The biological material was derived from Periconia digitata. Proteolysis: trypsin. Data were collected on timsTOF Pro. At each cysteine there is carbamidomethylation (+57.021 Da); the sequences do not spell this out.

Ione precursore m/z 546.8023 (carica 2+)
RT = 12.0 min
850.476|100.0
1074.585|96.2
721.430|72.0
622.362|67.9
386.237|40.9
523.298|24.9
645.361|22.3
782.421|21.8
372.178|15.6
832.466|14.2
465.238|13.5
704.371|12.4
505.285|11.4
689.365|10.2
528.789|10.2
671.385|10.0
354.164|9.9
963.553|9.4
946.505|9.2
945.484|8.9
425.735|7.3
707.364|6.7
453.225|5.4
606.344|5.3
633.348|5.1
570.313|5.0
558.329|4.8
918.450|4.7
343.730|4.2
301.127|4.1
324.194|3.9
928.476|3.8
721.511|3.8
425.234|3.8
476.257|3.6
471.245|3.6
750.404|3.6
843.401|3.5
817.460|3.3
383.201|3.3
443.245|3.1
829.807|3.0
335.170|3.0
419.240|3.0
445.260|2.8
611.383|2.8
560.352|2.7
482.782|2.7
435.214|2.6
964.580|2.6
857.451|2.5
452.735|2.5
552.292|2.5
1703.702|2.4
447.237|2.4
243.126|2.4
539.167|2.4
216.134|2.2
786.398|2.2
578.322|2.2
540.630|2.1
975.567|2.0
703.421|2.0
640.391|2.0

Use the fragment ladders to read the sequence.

Converting the precursor at m/z 546.8023 (2+) to neutral mass gives 1091.590 Da.

Series: y; read from: C-terminus; start: water plus a proton (19.018):
y 386.237: +367.219 = an unassigned stretch
y 523.298: +137.061 = H
y 622.362: +99.064 = V
y 721.430: +99.068 = V
y 850.476: +129.046 = E
y 963.553: +113.077 = L/I
From the final y ion to the full peptide (MH+): 129.04 = E

In the b series, reading runs from the N-terminus and begins at a proton (1.007):
b 372.178: +371.171 = an unassigned stretch
b 471.245: +99.067 = V
b 570.313: +99.068 = V
b 707.364: +137.051 = H
b 946.505: +239.141 = an unassigned stretch
From: last b ion; to: whole peptide (MH+ - H2O); difference: 128.08 = K

Sequence with mass gaps: ELEVVH[239.141]K. Mass does not tell L from I, so L stands for either.

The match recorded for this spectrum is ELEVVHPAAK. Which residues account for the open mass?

- PAA: calculated 239.127, observed 239.141
Its calculated mass is 1091.598 Da, and the precursor gives 1091.590.

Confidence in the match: confident, 99%
Fragment annotation:
y4+	386.237
y5+	523.298
y6+	622.362
y7+	721.430
y8+	850.476
y8++	425.735
y9+	963.553
b3+	372.178
b4+	471.245
b5+	570.313
b6+	707.364
b9+	946.505
y8-H2O+	832.466
b3-H2O+	354.164
b5-H2O+	552.292
b6-H2O+	689.365
b8-H2O+	857.451
b9-H2O+	928.476
a4+	443.245